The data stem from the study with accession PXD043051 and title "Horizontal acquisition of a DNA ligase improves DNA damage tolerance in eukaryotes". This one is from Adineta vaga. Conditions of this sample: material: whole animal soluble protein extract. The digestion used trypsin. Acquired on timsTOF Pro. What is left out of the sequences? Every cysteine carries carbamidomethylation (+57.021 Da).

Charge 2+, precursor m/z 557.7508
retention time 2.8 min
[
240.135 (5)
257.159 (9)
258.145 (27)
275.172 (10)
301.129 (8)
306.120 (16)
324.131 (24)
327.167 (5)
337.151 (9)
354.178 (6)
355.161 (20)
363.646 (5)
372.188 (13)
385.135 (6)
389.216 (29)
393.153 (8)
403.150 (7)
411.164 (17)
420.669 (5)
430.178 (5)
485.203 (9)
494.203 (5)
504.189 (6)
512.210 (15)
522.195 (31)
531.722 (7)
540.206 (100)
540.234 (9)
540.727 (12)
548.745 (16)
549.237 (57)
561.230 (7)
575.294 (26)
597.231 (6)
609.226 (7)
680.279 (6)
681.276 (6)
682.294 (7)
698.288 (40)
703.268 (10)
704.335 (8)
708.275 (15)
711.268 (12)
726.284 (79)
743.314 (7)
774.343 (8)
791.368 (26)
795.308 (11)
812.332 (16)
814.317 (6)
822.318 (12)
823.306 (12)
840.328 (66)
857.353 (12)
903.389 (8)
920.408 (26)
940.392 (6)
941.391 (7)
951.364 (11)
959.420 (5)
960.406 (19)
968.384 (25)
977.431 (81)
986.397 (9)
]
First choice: HGESEWNQK (prob. 0.99)
Mods: none
Precursor mass error: +2.8 ppm
Backbone bonds with an ion: 8 of 8
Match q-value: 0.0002
Observed mass: 1113.487 Da
Fragment ions:
257.16	y2-18
258.15	y2-17
275.17	y2
301.13	internal WN
306.12	b3-18
324.13	b3
363.65	b6(2+)
372.19	y3-17
389.22	y3
393.15	b4-18
403.15	internal GESE
411.16	b4
420.67	b7(2+)
512.21	a5
522.20	b5-18
540.21	b5
548.75	precursor-18(2+)
549.24	precursor-17(2+)
575.29	y4
698.29	a6
704.34	y5
708.28	b6-18
726.28	b6
774.34	y6-17
791.37	y6
812.33	a7
822.32	b7-18
823.31	b7-17
840.33	b7
903.39	y7-17
920.41	y7
940.39	a8
941.39	a8 isotope
951.36	b8-17
959.42	y8-18
960.41	y8-17
968.38	b8
977.43	y8